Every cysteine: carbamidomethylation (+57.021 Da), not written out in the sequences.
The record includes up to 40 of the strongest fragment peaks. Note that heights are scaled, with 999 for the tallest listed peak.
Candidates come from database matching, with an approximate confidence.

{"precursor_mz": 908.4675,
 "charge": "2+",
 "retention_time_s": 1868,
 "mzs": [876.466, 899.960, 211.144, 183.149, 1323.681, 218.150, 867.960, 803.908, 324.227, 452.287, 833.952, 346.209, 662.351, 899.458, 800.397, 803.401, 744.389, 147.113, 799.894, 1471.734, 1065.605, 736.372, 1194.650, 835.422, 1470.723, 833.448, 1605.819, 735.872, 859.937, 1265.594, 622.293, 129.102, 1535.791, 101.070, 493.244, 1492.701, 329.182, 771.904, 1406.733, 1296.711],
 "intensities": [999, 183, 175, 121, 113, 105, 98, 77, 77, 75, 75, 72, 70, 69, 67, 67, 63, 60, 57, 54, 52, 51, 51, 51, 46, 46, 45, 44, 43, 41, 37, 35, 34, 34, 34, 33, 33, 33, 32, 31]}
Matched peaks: 147.113 y1 | 218.150 y2 | 346.209 y3 | 493.244 y4 | 622.293 y5 | 1265.594 y10 | 1492.701 y12 | 803.401 y13 2+ | 859.937 y14 2+ | 211.144 b2 | 324.227 b3 | 452.287 b4 | 1065.605 b9 | 1194.650 b10 | 1323.681 b11 | 662.351 b11 2+ | 1470.723 b12 | 735.872 b12 2+ | 799.894 b13 2+ | 835.422 b14 2+ | 129.102 y1-H2O | 329.182 y3-NH3 | 1406.733 b12-CH4SO | 1605.819 b14-CH4SO | 183.149 a2 | 876.466 precursor-CH4SO 2+ | 899.458 precursor-H2O 2+ | 899.960 precursor-NH3 2+ | 101.070 immonium Q | 736.372 b12 2+ iso1 | 800.397 b13 2+ iso1 | 803.908 y13 2+ iso1 | 1471.734 b12 iso1
Best hit: PLLQVTRQEEEM[+15.9949]QAK
Probability correct: 0.99
Other contenders: nothing close
Precursor mass error: +0.4 ppm
Backbone bonds with an ion: 11 of 14
Protein match: Myosin-11 (MYH11, P35749)
Neutral mass: 1814.920 Da

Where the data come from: The sample was prepared from Homo sapiens. The proteins underwent trypsin digestion. Precursor fragmentation: HCD.